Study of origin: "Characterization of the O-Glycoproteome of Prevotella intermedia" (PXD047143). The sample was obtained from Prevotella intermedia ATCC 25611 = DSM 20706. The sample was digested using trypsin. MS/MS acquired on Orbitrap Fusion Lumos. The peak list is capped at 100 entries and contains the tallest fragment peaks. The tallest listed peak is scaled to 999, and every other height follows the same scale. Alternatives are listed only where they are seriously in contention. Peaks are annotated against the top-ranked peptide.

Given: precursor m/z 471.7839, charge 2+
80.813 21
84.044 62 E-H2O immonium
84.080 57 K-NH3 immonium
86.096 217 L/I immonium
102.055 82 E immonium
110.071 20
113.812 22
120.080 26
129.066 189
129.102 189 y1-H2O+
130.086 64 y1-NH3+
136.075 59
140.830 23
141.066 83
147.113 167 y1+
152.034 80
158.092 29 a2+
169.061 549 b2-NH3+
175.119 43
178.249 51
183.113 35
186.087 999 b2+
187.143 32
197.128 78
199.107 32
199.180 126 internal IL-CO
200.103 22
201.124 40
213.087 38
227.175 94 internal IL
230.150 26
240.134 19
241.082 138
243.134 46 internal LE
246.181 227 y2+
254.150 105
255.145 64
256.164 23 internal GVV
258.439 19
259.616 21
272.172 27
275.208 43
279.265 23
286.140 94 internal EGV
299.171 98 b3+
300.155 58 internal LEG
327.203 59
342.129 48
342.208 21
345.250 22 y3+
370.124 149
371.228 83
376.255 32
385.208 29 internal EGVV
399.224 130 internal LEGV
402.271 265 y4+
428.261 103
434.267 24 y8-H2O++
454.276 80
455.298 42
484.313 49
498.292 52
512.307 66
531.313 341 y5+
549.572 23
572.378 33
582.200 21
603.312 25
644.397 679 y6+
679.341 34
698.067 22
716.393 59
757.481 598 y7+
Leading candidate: GQILEGVVK, 99%
Modified residues: none; Elemental formula: C42H75N11O13; Calculated monoisotopic mass: 941.5546 Da; Mass error: -1.4 ppm; Intensity explained: 69%; Bond coverage: 7 of 8; Neutral mass: 941.553 Da; Stretches of unproven order: G1-Q2